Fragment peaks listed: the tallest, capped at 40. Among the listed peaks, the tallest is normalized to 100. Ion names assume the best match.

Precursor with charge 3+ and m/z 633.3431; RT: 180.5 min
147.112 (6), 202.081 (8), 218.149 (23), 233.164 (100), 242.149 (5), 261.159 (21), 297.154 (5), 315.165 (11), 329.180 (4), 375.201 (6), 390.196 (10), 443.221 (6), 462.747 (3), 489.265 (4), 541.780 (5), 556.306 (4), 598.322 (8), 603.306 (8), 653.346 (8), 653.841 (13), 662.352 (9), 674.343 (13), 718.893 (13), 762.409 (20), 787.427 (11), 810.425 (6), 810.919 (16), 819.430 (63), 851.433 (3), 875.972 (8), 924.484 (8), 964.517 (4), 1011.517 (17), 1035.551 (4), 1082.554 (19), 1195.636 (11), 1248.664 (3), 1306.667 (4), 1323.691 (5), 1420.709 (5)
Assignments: 147.112 is y1 | 202.081 is internal NS | 218.149 is y2 | 233.164 is a2 | 242.149 is internal LQ | 261.159 is b2 | 315.165 is y3-H2O | 329.180 is internal SLQ | 375.201 is b3 | 390.196 is y4 | 443.221 is internal NSLQ | 462.747 is y9^2+ | 489.265 is y5 | 541.780 is y11^2+ | 598.322 is y12^2+ | 603.306 is y6 | 653.346 is y13-H2O^2+ | 653.841 is y13-NH3^2+ | 662.352 is y13^2+ | 674.343 is y7 | 718.893 is y14^2+ | 762.409 is y15^2+ | 787.427 is y8 | 810.425 is y16-H2O^2+ | 810.919 is y16-NH3^2+ | 819.430 is y16^2+ | 875.972 is y17^2+ | 924.484 is y9 | 1011.517 is y10 | 1082.554 is y11 | 1195.636 is y12 | 1306.667 is y13-NH3 | 1323.691 is y13
Match: FINSLQLASHLANVGDAK
Match confidence: 99%
Close rivals: -
Mods: none | Formula: C84H136N24O26 | Error: +0.9 ppm | Share of listed intensity explained: 94% | Bond coverage: 16 of 17 | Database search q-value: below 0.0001

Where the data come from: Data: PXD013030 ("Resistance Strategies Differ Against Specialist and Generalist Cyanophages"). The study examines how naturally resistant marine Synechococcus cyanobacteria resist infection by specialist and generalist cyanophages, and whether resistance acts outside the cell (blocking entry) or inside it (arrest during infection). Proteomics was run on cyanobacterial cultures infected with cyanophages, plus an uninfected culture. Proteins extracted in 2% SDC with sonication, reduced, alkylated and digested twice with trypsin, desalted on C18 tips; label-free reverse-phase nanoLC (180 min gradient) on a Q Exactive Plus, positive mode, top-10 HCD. The sample: organism: Synechococcus; treatment: cyanophage infection. The proteins underwent trypsin digestion. The data were collected using HCD fragmentation.